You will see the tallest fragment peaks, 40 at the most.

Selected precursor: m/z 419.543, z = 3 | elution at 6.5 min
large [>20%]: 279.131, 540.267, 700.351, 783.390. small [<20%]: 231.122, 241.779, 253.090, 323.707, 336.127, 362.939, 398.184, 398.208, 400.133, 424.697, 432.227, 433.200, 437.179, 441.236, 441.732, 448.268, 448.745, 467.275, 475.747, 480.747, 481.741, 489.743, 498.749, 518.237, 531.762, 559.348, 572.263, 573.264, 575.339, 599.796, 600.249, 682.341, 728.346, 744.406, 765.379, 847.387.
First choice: IM[Oxidation]DHTVKHPY [secure, 99%]
Chemical formula: C56H85N15O16S
Calculated monoisotopic mass: 1255.6019 Da
Source protein: Carboxypeptidase A1 (Cpa1, Q7TPZ8)
Position in protein: 410-419
Organism: Mus musculus
Measured neutral mass: 1255.607 Da
Annotated peaks: 279.131 = y2, 540.267 = y9-64^2, 441.236 = y7^2, 489.743 = b8^2, 398.184 = y3-18, 744.406 = y6, 432.227 = y7-18^2, 572.263 = y9^2, 498.749 = y8^2, 398.208 = prec-64^3, 480.747 = b8-18^2

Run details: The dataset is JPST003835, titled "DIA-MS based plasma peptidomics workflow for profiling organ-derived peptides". Organism(s): Mus musculus. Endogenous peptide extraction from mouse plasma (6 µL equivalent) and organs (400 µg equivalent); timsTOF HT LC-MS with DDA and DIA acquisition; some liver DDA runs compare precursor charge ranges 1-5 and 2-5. Sample details: material: pancreas; extract: endogenous peptide extract. The workflow contained no protease digestion step. The peptides were measured on timsTOF HT.